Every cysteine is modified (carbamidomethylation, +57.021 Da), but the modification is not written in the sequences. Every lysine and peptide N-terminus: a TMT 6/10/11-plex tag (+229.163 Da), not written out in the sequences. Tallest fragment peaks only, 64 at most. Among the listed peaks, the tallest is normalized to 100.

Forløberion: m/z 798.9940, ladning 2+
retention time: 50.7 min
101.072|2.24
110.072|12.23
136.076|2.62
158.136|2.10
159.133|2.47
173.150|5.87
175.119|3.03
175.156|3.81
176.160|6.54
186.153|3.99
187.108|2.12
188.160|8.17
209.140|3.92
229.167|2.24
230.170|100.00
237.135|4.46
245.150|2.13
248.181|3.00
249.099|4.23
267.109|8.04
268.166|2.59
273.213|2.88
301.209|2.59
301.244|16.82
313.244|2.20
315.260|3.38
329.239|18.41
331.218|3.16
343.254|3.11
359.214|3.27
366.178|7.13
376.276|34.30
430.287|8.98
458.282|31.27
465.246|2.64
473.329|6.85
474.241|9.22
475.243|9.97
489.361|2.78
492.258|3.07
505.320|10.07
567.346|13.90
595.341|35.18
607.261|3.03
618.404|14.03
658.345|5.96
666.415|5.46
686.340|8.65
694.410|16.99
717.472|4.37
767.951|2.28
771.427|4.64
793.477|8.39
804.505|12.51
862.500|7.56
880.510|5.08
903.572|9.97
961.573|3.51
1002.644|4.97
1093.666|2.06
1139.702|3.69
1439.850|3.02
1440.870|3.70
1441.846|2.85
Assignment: VEHVVSVLEK
Match confidence: 0.99
Molecular formula: C67[13C]8H127N15[15N]2O20 | Theoretical neutral mass: 1595.9652 Da | Error: +5.1 ppm | Share of listed intensity explained: 75% | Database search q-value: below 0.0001 | Source protein: UDP-glucose:glycoprotein glucosyltransferase 1 (Uggt1, Q6P5E4) | Protein positions: 586-595 | Order taken from the database: none
Peaks accounted for: imm(H) = 110.072, VS internal = 187.108, HV-CO internal = 209.140, intact tag = 230.170, HV internal = 237.135, EH-H2O internal = 249.099, EH internal = 267.109, a1 = 301.244, b1 = 329.239, EHV internal = 366.178, y1 = 376.276, a2 = 430.287, b2 = 458.282, EHVV internal = 465.246, y2 = 505.320, a3 = 567.346, b3 = 595.341, y3 = 618.404, a4 = 666.415, b4 = 694.410, y4 = 717.472, b5 = 793.477, y5 = 804.505, b6-H2O = 862.500, b6 = 880.510, y6 = 903.572, b7-H2O = 961.573, y7 = 1002.644, y8 = 1139.702

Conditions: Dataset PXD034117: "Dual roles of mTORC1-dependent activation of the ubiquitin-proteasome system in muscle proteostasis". The sample under study is from Mus musculus. Conditions of this sample: material: skeletal muscle. Cleaved with trypsin. The mass spectrometer used for acquisition was Q Exactive HF.